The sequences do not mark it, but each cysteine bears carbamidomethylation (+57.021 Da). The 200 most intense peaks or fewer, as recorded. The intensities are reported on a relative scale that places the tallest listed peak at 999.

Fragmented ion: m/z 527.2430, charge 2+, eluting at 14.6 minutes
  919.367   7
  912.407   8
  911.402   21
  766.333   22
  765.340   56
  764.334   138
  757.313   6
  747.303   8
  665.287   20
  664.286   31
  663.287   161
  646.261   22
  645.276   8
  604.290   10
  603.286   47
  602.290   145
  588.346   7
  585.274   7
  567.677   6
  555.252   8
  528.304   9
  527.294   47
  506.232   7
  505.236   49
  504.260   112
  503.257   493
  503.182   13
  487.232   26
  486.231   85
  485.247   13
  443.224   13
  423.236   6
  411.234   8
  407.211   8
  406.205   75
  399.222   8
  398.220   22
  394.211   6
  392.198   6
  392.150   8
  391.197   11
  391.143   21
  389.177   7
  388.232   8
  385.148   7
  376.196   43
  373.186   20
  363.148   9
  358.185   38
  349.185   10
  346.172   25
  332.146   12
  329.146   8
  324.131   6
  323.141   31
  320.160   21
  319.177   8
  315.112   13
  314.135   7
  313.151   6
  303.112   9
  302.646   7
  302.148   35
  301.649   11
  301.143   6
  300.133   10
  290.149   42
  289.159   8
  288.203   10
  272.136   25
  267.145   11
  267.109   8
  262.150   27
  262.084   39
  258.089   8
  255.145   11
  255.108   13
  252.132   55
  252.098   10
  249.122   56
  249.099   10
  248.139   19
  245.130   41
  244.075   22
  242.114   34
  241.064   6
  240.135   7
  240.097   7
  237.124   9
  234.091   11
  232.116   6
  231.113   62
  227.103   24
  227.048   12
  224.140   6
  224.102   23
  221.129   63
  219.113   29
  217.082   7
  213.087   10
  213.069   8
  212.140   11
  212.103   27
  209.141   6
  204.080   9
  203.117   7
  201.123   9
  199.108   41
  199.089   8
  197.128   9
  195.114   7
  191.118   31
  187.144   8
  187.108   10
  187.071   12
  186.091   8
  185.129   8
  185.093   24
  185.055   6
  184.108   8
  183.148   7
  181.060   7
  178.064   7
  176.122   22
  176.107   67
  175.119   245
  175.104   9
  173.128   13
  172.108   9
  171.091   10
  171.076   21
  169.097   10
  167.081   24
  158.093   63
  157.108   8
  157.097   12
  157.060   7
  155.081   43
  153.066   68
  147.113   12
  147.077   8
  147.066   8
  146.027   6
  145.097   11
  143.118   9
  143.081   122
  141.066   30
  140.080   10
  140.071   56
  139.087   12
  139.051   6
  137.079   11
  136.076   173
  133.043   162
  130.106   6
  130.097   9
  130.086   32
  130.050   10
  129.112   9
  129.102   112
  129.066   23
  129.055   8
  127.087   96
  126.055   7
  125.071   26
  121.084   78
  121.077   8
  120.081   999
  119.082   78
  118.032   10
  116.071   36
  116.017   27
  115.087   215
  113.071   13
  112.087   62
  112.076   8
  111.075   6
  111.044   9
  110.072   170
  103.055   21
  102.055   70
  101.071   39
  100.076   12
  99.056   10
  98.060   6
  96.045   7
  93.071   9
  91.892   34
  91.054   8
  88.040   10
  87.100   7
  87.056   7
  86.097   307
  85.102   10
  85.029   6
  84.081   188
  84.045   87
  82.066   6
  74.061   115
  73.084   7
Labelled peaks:
74.061  T immonium
112.087  R-NH3 immonium
115.087  a2
120.081  F immonium
121.084  F immonium M+1
125.071  b2-H2O
127.087  internal PG-CO
129.112  R immonium
133.043  C(cam) immonium
143.081  b2
155.081  internal PG
157.108  y1-H2O
158.093  y1-NH3
175.119  y1
176.122  y1 M+1
191.118  internal AF-CO
219.113  internal AF
221.129  internal FT-CO
224.102  internal PGS-H2O
231.113  internal FT-H2O
232.116  internal FT-H2O M+1
234.091  internal TC-CO
242.114  internal PGS
244.075  internal TC-H2O
249.122  internal FT
252.132  y5^2+
258.089  internal CP
262.084  internal TC
262.150  y2
272.136  b3-H2O
290.149  b3
302.148  internal AFT-H2O
315.112  internal CPG
320.160  internal AFT
323.141  y6-H2O^2+
329.146  internal PGSS
332.146  y6^2+
349.185  y3
373.186  b4-H2O
389.177  y4-NH3
391.197  b4
392.198  b4 M+1
406.205  y4
407.211  y4 M+1
485.247  y5-H2O
486.231  y5-NH3
487.232  y5-NH3 M+1
503.257  y5
504.260  y5 M+1
645.276  y6-H2O
646.261  y6-NH3
663.287  y6
664.286  y6 M+1
665.287  y6 M+2
747.303  y7-NH3
764.334  y7
765.340  y7 M+1
911.402  y8
912.407  y8 M+1
Assignment: AAFTCPGSSR
Certainty: 99%
Lower-ranked matches: n/a
Modifications: only the fixed ones | Formula: C43H68N14O15S | Theoretical neutral mass: 1052.4709 Da | Precursor mass error: +0.5 ppm | Intensity explained: 57% | Backbone bonds with an ion: 8 of 9 | Source protein: Hemopexin (HPX, A0A6I9I7Y0) | Protein's organism: Vicugna pacos

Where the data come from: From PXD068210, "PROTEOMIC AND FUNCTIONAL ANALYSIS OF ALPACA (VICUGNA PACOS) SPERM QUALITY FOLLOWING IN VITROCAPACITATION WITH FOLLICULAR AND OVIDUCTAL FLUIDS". Sample origin: Vicugna pacos. The sample: material: follicular fluid; time: preovulatory (7-9 mm follicles). The enzyme used for digestion was trypsin. Tandem mass spectra were obtained on Q Exactive by means of HCD fragmentation.